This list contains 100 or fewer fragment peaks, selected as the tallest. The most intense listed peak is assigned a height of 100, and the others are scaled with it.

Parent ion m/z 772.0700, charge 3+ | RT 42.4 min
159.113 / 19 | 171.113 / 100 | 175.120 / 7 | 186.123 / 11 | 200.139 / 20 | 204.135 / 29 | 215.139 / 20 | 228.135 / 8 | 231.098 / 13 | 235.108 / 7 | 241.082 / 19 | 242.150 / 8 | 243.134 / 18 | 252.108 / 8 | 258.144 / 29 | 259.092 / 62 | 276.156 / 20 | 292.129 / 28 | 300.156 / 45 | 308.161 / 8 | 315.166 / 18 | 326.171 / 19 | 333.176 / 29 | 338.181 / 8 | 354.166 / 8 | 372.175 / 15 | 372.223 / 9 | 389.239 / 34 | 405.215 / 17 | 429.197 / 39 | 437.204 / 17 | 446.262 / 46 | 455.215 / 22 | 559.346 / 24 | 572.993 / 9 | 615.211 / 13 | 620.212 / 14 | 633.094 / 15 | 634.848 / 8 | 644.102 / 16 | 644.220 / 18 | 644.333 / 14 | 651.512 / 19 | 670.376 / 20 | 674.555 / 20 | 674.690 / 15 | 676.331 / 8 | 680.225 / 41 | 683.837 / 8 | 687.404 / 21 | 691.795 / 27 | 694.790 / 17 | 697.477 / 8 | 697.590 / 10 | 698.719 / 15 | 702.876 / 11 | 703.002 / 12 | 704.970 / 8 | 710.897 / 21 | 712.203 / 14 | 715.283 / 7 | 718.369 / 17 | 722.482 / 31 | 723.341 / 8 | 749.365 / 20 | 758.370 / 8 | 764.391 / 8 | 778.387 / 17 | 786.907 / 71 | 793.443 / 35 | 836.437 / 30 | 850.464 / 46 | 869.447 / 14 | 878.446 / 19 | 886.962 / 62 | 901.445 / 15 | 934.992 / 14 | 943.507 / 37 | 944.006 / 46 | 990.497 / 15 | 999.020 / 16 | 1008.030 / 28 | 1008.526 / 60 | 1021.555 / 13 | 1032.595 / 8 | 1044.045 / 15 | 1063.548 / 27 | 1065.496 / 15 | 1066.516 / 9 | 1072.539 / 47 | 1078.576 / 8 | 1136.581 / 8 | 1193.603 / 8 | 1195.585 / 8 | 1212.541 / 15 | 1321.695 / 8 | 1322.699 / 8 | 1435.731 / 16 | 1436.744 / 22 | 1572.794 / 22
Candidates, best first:
  GLEEITVHNKDEVYQILEK(cam) [0.75]
  another sequence or form [0.25]
Measured neutral mass: 2313.188 Da
Interpreted peaks: 171.113 b2, 186.123 y1-H2O, 204.135 y1, 215.139 IT internal, 231.098 EE-CO internal, 241.082 EE-H2O internal, 242.150 QI internal, 243.134 LE internal, 252.108 HN internal, 259.092 EE internal, 292.129 YQ internal, 300.156 b3, 315.166 y2-H2O, 333.176 y2, 338.181 TVH internal, 354.166 LEE-H2O internal, 372.175 LEE internal, 405.215 YQI internal, 429.197 b4, 446.262 y3, 559.346 y4, 670.376 y5-NH3, 687.404 y5, 718.369 y11 2+, 778.387 y12-NH3 2+, 786.907 y12 2+, 836.437 y13 2+, 850.464 y6, 886.962 y14 2+, 934.992 y15-NH3 2+, 943.507 y15 2+, 944.006 y15 2+ 13C, 999.020 y16-H2O 2+, 1008.030 y16 2+, 1008.526 y16 2+ 13C, 1063.548 y17-H2O 2+, 1072.539 y17 2+, 1078.576 y8, 1193.603 y9, 1321.695 y10, 1322.699 y10 13C, 1435.731 y11, 1436.744 y11 13C, 1572.794 y12

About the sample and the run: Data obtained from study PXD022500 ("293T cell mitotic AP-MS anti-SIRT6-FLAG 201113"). Organism: Homo sapiens. Sample details: strain: HEK293T; material: cells; treatment: paclitaxel (mitotic arrest); time: mitosis; medium: DMEM with 10% fetal bovine serum; extract: anti-FLAG immunoprecipitation, in-gel digest. Enzyme: trypsin. Spectra were acquired by HCD fragmentation; the instrument was Q Exactive HF.